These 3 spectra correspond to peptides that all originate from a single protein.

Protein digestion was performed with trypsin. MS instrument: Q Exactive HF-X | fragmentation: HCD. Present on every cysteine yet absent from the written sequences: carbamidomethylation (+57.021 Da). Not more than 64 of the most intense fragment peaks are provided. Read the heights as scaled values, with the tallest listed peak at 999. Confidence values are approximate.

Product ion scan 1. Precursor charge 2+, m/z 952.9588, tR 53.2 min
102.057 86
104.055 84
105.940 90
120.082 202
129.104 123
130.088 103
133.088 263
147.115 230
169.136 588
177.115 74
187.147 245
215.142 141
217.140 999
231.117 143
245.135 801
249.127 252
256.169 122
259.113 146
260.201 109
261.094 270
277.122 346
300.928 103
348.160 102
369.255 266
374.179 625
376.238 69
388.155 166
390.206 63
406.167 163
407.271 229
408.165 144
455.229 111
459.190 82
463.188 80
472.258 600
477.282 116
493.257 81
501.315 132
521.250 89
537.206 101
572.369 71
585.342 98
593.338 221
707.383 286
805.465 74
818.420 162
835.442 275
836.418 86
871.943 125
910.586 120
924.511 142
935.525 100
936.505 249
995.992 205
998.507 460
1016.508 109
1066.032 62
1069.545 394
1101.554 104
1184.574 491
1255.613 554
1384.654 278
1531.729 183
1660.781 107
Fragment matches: 147.115 [y_1+] | 260.201 [y_2+] | 407.271 [y_3+] | 593.338 [y_5+] | 707.383 [y_6+] | 835.442 [y_7+] | 998.507 [y_8+] | 1069.545 [y_9+] | 1184.574 [y_10+] | 1255.613 [y_11+] | 1384.654 [y_12+] | 1531.729 [y_13+] | 1660.781 [y_14+] | 245.135 [b_2+] | 374.179 [b_3+] | 521.250 [b_4+] | 129.104 [y_1-H2O+] | 130.088 [y_1-NH3+] | 818.420 [y_7-NH3+] | 217.140 [a_2+] | 493.257 [a_4+] | 249.127 [internal EF-CO] | 259.113 [internal EF-H2O] | 261.094 [internal ME] | 277.122 [internal EF] | 348.160 [internal FEA] | 388.155 [internal EFE-H2O] | 390.206 [internal EFI] | 406.167 [internal EFE] | 408.165 [internal MEF] | 463.188 [internal FEAD] | 537.206 [internal MEFE] | 102.057 [immonium E] | 104.055 [immonium M] | 120.082 [immonium F]
Peptide call: LMEFEADAYQNGEFIK
ID confidence: high, 99%
Next best: none

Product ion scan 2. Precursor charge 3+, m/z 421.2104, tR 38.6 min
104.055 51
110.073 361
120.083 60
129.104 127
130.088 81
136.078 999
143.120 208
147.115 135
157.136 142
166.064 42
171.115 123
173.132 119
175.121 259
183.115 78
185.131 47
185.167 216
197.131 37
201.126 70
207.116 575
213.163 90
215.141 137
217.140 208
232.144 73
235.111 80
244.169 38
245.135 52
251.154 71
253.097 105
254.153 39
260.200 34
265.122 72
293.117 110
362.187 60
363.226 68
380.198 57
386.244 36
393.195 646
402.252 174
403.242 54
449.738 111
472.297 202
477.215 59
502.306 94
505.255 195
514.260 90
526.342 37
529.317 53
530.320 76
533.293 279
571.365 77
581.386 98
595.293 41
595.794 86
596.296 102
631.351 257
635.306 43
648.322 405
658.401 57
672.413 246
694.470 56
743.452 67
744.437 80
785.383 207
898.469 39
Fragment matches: 175.121 [y_1+] | 232.144 [y_2+] | 402.252 [y_4+] | 533.293 [y_5+] | 648.322 [y_6+] | 785.383 [y_7+] | 393.195 [y_7++] | 898.469 [y_8+] | 449.738 [y_8++] | 514.260 [y_9++] | 595.794 [y_10++] | 235.111 [b_2+] | 505.255 [y_9-H2O++] | 596.296 [b_5-H2O+] | 207.116 [a_2+] | 251.154 [internal IH] | 253.097 [internal HD] | 265.122 [internal YE-CO] | 293.117 [internal YE] | 362.187 [internal EIH-H2O] | 380.198 [internal EIH] | 104.055 [immonium M] | 110.073 [immonium H] | 136.078 [immonium Y]
Peptide call: AYEIHDMGIGR
ID confidence: high, 99%
Next best: none
Further peaks fit a co-eluting peptide: VATVSLPR, charge 2, m/z 421.76; its peaks: 171.115 [b_2+] | 472.297 [y_4+] | 571.365 [y_5+] | 672.413 [y_6+] | 743.452 [y_7+]

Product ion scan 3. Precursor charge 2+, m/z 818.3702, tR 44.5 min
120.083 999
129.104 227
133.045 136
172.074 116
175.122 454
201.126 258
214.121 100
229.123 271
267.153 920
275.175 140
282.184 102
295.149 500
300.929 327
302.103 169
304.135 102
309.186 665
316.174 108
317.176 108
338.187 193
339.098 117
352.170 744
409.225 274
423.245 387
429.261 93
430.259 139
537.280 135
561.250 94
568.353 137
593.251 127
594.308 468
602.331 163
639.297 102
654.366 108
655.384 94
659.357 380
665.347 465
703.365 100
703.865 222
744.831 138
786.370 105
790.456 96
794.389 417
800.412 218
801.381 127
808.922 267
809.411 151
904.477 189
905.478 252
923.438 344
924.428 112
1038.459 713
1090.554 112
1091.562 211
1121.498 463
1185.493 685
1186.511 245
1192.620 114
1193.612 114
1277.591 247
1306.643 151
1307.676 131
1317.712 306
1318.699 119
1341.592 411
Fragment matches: 175.122 [y_1+] | 338.187 [y_2+] | 409.225 [y_3+] | 537.280 [y_4+] | 594.308 [y_5+] | 665.347 [y_6+] | 794.389 [y_7+] | 923.438 [y_8+] | 1038.459 [y_9+] | 1185.493 [y_10+] | 593.251 [y_10++] | 1341.592 [y_12+] | 744.831 [y_13++] | 295.149 [b_2+] | 352.170 [b_3+] | 1121.498 [y_10-CH4SO+] | 1277.591 [y_12-CH4SO+] | 267.153 [a_2+] | 786.370 [precursor-CH4SO++] | 304.135 [internal GVM[Oxidation]] | 120.083 [immonium F]
Peptide call: FFGVM[Oxidation]DEEAGQAYR
ID confidence: high, 99%
Next best: none

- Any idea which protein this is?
  Alkyl hydroperoxide reductase C (ahpC, A0A2R8A3S0, Carnobacterium divergens).

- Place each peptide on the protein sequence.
  LMEFEADAYQNGEFIK (8-23), FFGVMDEEAGQAYR (107-120), AYEIHDMGIGR (133-143).

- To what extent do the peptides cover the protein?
  The covered part amounts to 41 of 187 residues (22%).